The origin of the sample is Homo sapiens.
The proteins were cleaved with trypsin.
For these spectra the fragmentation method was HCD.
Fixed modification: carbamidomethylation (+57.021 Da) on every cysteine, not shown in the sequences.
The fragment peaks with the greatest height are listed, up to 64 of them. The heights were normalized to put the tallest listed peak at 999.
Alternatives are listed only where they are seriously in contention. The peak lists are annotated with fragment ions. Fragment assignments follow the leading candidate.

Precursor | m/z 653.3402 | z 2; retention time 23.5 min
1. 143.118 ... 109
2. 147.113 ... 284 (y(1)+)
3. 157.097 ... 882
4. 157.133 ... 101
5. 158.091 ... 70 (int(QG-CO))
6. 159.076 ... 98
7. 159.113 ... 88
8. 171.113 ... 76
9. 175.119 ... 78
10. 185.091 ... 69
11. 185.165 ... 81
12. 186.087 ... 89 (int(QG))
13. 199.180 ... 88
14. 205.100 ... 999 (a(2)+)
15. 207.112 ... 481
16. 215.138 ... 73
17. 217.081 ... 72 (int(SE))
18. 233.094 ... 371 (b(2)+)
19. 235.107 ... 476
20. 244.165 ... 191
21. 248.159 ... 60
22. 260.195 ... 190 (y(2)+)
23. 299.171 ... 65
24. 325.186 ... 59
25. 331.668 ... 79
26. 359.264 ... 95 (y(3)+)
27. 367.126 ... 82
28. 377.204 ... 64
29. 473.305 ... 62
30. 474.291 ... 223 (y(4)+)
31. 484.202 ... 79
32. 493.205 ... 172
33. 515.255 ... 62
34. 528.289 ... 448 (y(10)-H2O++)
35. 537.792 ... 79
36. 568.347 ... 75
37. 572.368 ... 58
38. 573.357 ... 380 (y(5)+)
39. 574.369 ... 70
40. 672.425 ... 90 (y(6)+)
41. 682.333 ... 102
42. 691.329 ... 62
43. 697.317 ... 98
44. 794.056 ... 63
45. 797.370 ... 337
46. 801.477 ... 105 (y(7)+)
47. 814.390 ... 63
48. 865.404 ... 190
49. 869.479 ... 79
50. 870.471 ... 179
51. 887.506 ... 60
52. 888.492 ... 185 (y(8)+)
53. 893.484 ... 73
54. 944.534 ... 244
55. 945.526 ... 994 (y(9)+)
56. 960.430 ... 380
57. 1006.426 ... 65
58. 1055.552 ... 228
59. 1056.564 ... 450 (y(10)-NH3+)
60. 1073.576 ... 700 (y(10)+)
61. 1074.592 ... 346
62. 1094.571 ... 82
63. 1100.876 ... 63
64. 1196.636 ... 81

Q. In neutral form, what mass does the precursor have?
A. 1304.666 Da = 2 × (m/z − 1.00728).

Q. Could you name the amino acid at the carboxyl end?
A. Residue: lysine (K).

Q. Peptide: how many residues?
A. It has 12 residues.

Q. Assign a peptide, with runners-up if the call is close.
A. TMQGSEVVN(deam)VLK
Confidence: 0.99

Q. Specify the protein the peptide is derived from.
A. Programmed cell death 6-interacting protein (PDCD6IP, Q8WUM4), residues 542 to 553.